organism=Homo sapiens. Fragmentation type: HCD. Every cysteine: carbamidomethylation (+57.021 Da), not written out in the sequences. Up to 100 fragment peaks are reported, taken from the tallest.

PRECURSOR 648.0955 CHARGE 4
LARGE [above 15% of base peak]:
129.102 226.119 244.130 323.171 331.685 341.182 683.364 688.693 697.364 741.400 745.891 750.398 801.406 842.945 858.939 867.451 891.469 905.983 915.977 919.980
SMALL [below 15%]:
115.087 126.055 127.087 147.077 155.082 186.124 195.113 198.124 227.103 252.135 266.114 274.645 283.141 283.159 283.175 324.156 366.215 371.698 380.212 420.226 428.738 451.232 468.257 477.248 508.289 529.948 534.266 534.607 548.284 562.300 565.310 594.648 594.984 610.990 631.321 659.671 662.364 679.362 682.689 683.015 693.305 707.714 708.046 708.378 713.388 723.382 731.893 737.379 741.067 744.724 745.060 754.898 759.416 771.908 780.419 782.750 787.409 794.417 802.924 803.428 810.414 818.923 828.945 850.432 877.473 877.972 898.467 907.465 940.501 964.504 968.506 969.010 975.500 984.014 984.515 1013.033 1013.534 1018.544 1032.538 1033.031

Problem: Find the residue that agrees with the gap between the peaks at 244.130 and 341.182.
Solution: Between the peaks lies a gap of 97.052, matching proline (P), for which the residue mass is 97.053.

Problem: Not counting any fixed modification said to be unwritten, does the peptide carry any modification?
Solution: None.

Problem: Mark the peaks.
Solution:
147.077,y1
244.130,y2
341.182,y3
754.898,y14++
818.923,y15++
867.451,y16++
915.977,y17++
610.990,y17+++
964.504,y18++
1013.033,y19++
708.046,y20+++
186.124,b2
283.175,b3
468.257,b5
565.310,b6
283.159,b6++
662.364,b7
331.685,b7++
759.416,b8
380.212,b8++
428.738,b9++
707.714,b21+++
750.398,b22+++
782.750,b23+++
227.103,y2-NH3
324.156,y3-NH3
810.414,y15-NH3++
858.939,y16-NH3++
907.465,y17-NH3++
451.232,b5-NH3
226.119,b5-NH3++
548.284,b6-NH3
274.645,b6-NH3++
323.171,b7-NH3++
741.400,b8-H2O
371.698,b8-NH3++
420.226,b9-NH3++
127.087,internal-GP-CO
155.082,internal-GP
195.113,internal-PP
252.135,internal-GPP
283.141,internal-PQG
477.248,internal-PQGPP
534.266,internal-PPPQGG
713.388,internal-PHRPPQ
708.378,y20+++ M+1
1013.534,y19++ M+1

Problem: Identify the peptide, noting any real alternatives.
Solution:
1. GKPQGPPPPPQGGRPHRPPQGQPPQ (prob. 99%)